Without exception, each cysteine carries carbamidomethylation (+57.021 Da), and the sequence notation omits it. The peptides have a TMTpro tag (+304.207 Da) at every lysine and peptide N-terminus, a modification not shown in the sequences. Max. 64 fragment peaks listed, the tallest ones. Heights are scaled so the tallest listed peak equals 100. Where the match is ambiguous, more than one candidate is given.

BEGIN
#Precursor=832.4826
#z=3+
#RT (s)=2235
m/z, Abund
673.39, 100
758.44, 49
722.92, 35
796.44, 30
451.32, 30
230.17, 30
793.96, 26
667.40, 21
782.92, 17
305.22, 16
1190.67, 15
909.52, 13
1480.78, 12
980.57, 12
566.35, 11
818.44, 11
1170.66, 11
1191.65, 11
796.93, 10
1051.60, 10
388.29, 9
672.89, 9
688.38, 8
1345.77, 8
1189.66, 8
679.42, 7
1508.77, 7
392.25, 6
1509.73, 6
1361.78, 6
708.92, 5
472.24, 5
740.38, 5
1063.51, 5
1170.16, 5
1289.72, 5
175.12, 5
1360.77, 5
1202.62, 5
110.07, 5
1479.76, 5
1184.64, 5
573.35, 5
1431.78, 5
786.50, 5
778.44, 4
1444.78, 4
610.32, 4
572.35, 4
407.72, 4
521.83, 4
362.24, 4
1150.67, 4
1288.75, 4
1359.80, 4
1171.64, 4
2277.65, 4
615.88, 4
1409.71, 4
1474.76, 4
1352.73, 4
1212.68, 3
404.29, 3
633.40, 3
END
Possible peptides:
#1 GKFTTSDVAAIETDK (99%)
PTMs: only the fixed ones
Calculated monoisotopic mass: 2494.4101 Da
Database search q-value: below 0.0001
Protein: Hexokinase-1 (Hk1, P17710)
Organism: Mus musculus
Precursor neutral mass: 2494.426 Da
Order taken from the database: K2-T4
Assigned peaks: 451.32 y1 +K; 566.35 y2 +D; 667.40 y3 +T; 796.44 y4 +E; 909.52 y5 +I; 980.57 y6 +A; 1051.60 y7 +A; 1150.67 y8 +V; 1352.73 y10 +SD; 362.24 b1 +G; 521.83 b4++ +KFT; 572.35 b5++ +T; 615.88 b6++ +S; 1345.77 b7 +D; 673.39 b7++; 722.92 b8++ +V; 758.44 b9++ +A; 793.96 b10++ +A; 778.44 y4-H2O; 305.22 intact tag

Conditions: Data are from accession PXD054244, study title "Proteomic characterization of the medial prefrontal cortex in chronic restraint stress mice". Organism(s): Mus musculus. Sample conditions: material: medial prefrontal cortex. Digestion protease: trypsin. Mass spectrometer used: Orbitrap Fusion Lumos.